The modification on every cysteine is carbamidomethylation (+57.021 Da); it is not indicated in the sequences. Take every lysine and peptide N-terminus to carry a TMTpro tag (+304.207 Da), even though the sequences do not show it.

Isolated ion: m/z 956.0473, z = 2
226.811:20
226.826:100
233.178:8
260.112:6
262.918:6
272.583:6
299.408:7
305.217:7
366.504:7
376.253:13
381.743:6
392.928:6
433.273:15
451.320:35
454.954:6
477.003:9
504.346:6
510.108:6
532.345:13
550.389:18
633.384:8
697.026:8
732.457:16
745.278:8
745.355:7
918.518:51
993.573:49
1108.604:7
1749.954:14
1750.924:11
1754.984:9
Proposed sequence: AGVTVADPTNMVK
Confidence in the match: confident, 99%
Mods: only the fixed ones
Calculated mass: 1910.0792 Da
Error: +0.4 ppm
From protein: Acriflavin resistance protein (acrD, Q6MP63)
Residues: 249-261
Species: Bdellovibrio bacteriovorus
Neutral mass: 1910.080 Da
Assignments:
226.811:20 "unassigned"
226.826:100 "unassigned"
233.178:8 "unassigned"
260.112:6 "unassigned"
262.918:6 "unassigned"
272.583:6 "unassigned"
299.408:7 "unassigned"
305.217:7 "whole tag"
366.504:7 "unassigned"
376.253:13 "b1"
381.743:6 "unassigned"
392.928:6 "unassigned"
433.273:15 "b2"
451.320:35 "y1"
454.954:6 "unassigned"
477.003:9 "unassigned"
504.346:6 "a3"
510.108:6 "unassigned"
532.345:13 "b3"
550.389:18 "y2"
633.384:8 "b4"
697.026:8 "unassigned"
732.457:16 "b5"
745.278:8 "unassigned"
745.355:7 "unassigned"
918.518:51 "b7"
993.573:49 "y6"
1108.604:7 "y7"
1749.954:14 "unassigned"
1750.924:11 "unassigned"
1754.984:9 "unassigned"

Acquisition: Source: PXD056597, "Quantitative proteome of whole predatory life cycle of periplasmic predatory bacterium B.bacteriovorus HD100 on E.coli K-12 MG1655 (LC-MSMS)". The sample derives from Bdellovibrio bacteriovorus HD100. Sample conditions: strain: HD100 and K-12 MG1655; material: cell pellet; genotype: wild type; medium: Ca/HEPES buffer. The peptides result from digestion with trypsin. The spectra were recorded on Orbitrap Fusion Lumos.